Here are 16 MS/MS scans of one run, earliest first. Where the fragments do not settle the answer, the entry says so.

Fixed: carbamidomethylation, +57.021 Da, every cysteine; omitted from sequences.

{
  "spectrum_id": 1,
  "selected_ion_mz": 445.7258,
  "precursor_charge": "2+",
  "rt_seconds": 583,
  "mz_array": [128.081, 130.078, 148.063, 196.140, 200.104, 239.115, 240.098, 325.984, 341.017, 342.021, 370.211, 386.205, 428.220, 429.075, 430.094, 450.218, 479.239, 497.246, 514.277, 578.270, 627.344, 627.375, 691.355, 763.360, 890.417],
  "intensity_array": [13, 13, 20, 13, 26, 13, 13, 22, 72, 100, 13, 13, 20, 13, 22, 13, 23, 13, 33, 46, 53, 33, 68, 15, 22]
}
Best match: AQLQQM[+15.9949]R (0.50)
Peak annotations: b2 at 200.10, int. QLQ at 370.21, y3 at 450.22, y4-CH4SO at 514.28, y4 at 578.27, y5 at 691.36

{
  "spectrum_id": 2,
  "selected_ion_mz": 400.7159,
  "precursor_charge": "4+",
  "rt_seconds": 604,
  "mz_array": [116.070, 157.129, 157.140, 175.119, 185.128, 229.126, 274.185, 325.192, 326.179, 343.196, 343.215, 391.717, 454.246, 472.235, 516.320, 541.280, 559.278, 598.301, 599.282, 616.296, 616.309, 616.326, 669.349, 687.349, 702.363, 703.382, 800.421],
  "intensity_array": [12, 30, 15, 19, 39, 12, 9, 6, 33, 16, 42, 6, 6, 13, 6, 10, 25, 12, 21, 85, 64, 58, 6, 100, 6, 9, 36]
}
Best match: not identified

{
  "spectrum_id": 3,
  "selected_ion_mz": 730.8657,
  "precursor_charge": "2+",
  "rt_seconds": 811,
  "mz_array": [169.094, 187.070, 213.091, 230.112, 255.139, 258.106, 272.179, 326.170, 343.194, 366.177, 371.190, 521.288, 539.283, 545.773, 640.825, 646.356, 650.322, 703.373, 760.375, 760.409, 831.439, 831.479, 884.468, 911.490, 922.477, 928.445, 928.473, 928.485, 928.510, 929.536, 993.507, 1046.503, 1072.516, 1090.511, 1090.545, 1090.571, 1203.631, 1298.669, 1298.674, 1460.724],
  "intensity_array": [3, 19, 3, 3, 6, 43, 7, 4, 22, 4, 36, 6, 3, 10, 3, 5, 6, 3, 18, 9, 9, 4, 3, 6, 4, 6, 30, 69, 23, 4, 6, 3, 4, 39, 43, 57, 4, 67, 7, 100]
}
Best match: no confident match

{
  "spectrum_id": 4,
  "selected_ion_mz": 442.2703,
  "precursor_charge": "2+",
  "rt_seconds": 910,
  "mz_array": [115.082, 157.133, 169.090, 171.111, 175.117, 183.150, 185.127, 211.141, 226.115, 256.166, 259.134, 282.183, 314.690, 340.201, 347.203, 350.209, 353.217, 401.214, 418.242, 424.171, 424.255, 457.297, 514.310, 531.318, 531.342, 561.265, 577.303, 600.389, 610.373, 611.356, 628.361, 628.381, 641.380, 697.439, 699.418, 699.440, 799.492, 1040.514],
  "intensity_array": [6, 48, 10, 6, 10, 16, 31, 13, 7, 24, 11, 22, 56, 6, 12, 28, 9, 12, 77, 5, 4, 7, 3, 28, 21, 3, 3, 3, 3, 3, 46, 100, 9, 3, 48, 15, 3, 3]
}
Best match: unidentified

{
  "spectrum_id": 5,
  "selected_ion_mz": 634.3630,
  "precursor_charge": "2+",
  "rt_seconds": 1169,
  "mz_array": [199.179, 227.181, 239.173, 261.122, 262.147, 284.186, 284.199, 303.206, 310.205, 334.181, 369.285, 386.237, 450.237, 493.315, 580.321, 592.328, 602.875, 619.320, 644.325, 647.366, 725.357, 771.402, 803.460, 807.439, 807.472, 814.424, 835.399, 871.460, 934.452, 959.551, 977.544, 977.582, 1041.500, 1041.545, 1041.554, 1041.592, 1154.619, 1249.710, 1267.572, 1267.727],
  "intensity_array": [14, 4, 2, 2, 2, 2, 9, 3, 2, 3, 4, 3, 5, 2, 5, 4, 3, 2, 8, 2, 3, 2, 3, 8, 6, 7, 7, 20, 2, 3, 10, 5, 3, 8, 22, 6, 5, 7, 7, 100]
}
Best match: LLGESPRRSPR (0.55)
Peak annotations: a2 at 199.18, b3 at 284.20, y9 at 1041.55, y10 at 1154.62, parent at 1267.73

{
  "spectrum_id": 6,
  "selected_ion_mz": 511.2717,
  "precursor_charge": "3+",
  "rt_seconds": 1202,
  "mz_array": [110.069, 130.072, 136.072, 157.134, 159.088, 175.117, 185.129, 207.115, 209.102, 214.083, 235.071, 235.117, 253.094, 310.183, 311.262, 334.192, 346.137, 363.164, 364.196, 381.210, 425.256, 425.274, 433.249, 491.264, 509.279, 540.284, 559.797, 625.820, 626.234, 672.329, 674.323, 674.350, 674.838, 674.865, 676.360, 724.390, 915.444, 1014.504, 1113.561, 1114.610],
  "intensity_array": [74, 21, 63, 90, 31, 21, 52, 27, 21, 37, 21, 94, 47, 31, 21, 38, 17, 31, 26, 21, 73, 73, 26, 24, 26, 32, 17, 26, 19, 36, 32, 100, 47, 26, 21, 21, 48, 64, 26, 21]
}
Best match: AIPHVVGWYQAYK (0.98)
Peak annotations: immonium H at 110.07, a2 at 157.13, b2 at 185.13, int. YQA at 363.16, y3 at 381.21, y4-H2O at 491.26, y4 at 509.28, y10^2+ at 625.82, y5 at 672.33, y11^2+ at 674.35, int. PHVVGW at 676.36, y7 at 915.44, y8 at 1014.50, y9 at 1113.56

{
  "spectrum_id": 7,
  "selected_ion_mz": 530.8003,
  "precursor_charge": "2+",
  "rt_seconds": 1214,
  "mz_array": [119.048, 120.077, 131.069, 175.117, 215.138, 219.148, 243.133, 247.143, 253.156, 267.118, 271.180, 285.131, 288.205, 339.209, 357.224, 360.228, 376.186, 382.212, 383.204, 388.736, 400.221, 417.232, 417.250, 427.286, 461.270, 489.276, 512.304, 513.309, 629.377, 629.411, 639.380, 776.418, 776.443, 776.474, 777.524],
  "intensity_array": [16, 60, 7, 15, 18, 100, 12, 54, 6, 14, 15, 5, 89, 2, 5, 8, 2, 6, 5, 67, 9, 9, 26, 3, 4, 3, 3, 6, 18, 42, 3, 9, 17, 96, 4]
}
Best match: no reliable match

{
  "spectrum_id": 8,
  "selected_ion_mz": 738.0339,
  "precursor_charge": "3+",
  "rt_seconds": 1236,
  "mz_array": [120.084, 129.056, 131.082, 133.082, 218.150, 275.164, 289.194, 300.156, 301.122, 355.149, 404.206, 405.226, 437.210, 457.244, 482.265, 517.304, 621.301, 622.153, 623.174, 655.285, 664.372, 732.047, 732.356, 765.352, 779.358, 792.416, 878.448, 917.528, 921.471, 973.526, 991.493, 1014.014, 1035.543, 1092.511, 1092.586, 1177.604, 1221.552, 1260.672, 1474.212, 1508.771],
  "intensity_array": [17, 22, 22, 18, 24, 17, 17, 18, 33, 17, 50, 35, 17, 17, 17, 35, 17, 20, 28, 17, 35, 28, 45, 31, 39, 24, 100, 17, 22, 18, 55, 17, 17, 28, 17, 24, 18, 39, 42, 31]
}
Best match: no peptide assigned

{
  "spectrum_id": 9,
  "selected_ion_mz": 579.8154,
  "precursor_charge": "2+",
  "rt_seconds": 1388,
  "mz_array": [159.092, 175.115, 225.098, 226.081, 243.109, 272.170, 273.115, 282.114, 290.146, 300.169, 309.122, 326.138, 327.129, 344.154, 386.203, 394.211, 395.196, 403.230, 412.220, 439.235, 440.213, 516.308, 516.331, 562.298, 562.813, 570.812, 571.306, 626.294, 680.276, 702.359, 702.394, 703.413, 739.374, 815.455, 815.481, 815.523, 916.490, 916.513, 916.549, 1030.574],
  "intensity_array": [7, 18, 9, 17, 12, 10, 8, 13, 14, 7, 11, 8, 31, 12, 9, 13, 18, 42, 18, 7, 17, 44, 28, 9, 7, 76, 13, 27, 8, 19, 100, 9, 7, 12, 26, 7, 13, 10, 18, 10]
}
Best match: QNTLWLLDR (0.99)
Peak annotations: immonium W at 159.09, b2-H2O at 225.10, b2-NH3 at 226.08, b2 at 243.11, y2-NH3 at 273.12, y2 at 290.15, int. LW at 300.17, b3-NH3 at 327.13, b3 at 344.15, y3-NH3 at 386.20, y3 at 403.23, b4-H2O at 439.24, b4-NH3 at 440.21, y4 at 516.31, parent-H2O^2+ at 570.81, parent-NH3^2+ at 571.31, b5-NH3 at 626.29, y5 at 702.39, b6-NH3 at 739.37, y6 at 815.48, y7 at 916.51, y8 at 1030.57

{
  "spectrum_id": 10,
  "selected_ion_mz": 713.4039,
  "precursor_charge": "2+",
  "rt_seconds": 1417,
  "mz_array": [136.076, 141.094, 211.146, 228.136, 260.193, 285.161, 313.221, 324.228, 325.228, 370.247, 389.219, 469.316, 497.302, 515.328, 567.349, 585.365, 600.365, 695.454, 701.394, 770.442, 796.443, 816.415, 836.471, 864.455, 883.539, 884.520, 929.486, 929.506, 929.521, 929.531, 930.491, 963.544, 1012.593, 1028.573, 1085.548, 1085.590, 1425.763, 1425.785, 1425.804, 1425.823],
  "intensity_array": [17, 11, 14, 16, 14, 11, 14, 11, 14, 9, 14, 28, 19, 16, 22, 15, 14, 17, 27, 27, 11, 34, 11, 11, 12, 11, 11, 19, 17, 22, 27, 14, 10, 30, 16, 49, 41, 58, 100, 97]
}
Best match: no confident match

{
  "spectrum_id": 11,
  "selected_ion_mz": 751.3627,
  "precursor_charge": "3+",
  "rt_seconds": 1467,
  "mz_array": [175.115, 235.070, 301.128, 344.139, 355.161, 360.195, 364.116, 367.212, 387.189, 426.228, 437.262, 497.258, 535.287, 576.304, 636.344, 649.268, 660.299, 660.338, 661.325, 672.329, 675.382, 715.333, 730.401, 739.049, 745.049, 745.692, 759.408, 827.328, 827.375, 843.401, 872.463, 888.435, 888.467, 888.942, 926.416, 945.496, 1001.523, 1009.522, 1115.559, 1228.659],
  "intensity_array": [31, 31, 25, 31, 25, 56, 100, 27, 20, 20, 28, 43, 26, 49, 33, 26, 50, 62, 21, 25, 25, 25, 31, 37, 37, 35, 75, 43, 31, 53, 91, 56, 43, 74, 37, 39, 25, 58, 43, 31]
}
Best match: M[+15.9949]SELGFDIDLNELVYHGQR (0.90)
Peak annotations: y1 at 175.12, y3 at 360.20, b3 at 364.12, y4 at 497.26, y11^2+ at 672.33, parent-NH3^3+ at 745.69, y7 at 872.46, y15^2+ at 888.44, y15^2+ M+1 at 888.94, y8 at 1001.52, y17^2+ at 1009.52, y9 at 1115.56, y10 at 1228.66

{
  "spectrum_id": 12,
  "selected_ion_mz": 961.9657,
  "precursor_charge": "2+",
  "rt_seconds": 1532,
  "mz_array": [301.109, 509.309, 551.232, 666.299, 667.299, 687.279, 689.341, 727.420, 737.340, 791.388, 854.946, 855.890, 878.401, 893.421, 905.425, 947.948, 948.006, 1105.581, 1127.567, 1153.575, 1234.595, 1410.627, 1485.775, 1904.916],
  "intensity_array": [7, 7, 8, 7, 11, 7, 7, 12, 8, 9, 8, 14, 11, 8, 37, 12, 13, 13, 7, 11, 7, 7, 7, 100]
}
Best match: no confident match

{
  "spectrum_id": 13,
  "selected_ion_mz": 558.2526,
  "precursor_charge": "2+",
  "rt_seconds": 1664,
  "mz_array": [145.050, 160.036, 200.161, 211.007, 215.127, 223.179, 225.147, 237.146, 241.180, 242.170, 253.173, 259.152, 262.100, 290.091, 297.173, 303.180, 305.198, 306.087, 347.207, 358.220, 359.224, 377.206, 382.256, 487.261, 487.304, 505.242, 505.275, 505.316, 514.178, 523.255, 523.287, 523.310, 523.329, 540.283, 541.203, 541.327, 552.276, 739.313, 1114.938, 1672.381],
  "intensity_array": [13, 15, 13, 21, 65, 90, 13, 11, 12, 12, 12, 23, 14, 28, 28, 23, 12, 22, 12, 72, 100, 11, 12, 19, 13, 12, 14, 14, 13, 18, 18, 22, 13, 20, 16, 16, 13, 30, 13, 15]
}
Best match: not identified

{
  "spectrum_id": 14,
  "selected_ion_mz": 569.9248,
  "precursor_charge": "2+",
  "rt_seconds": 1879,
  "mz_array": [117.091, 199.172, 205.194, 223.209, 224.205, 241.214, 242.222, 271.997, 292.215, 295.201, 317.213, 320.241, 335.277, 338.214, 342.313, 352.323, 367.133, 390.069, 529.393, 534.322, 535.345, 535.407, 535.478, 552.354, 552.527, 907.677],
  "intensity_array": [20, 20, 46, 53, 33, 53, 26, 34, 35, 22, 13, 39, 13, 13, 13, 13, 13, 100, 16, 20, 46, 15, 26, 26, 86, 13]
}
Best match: no peptide assigned

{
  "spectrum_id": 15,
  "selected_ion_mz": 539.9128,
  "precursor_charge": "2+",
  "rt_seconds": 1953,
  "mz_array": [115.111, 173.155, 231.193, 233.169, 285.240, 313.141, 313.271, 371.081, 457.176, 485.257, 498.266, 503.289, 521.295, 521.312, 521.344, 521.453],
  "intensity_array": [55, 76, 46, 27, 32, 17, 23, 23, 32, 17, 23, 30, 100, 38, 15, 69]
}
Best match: no peptide assigned

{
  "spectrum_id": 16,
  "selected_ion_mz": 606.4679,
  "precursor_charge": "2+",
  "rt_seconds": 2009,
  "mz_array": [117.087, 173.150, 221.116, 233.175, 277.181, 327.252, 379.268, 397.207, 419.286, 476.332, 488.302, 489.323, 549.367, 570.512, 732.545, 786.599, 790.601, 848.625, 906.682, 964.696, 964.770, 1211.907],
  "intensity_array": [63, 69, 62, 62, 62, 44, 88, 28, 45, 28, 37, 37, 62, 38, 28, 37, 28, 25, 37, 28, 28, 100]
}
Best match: unknown

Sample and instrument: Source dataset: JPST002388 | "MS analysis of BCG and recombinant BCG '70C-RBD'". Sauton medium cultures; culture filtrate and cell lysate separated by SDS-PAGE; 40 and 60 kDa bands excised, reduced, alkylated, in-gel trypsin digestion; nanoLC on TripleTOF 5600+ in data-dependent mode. Conditions of this sample: organism: Mycobacterium bovis BCG; medium: Sauton medium; extract: SDS-PAGE gel band, in-gel trypsin digest. Digestion: trypsin. Data acquired on TripleTOF 5600.